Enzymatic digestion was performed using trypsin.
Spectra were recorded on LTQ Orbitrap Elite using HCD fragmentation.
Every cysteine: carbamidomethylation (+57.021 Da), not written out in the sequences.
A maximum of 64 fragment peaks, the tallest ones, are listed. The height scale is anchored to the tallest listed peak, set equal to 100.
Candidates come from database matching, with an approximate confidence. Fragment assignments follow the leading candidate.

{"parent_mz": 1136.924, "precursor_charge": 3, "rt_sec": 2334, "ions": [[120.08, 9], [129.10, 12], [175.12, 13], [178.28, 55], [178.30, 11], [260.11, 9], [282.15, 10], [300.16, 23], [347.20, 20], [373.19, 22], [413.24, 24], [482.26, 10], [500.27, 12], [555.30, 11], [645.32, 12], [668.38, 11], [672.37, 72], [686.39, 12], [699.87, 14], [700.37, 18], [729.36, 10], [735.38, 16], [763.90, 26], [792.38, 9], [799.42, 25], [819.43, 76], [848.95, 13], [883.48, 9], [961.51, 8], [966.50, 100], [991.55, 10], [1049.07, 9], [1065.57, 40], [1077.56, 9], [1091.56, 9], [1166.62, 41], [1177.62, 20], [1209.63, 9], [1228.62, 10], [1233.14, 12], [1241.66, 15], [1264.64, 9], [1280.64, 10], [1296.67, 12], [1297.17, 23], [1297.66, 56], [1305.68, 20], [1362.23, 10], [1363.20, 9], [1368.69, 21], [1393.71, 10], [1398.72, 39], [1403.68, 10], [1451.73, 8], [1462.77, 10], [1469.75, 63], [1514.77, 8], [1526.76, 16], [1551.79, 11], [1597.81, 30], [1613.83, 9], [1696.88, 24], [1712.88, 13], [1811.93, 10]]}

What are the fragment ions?
175.12 y1 | 347.20 y3 | 672.37 y6 | 819.43 y7 | 966.50 y8 | 1065.57 y9 | 1166.62 y10 | 1297.66 y11 | 1368.69 y12 | 1712.88 y16 | 1811.93 y17 | 300.16 b3 | 413.24 b4 | 500.27 b5 | 792.38 b7 | 1091.56 b10 | 1228.62 b11 | 1398.72 b13 | 699.87 b13²⁺ | 1469.75 b14 | 735.38 b14²⁺ | 763.90 b15²⁺ | 1597.81 b16 | 799.42 b16²⁺ | 1696.88 b17 | 848.95 b17²⁺ | 1280.64 y11-NH3 | 1551.79 y14-NH3 | 282.15 b3-H2O | 482.26 b5-H2O | 645.32 b6-H2O | 1451.73 b14-H2O | 961.51 b20-H2O²⁺ | 120.08 F immonium | 700.37 b13²⁺ 13C

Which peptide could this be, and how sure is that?
[Acetyl]-ASVLSYESLVHAVAGAVGSVTAMTVFFPLDTAR (firm)

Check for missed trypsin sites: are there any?
The peptide contains none.

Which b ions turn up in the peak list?
b3, b4, b5, b7, b10, b11, b13, b14, b15, b16 and b17.

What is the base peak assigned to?
Ion: y8. m/z: 966.50. Corresponds to the last 8 residues (FFPLDTAR), charge 1+.

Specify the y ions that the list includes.
y1, y3, y6, y7, y8, y9, y10, y11, y12, y16 and y17.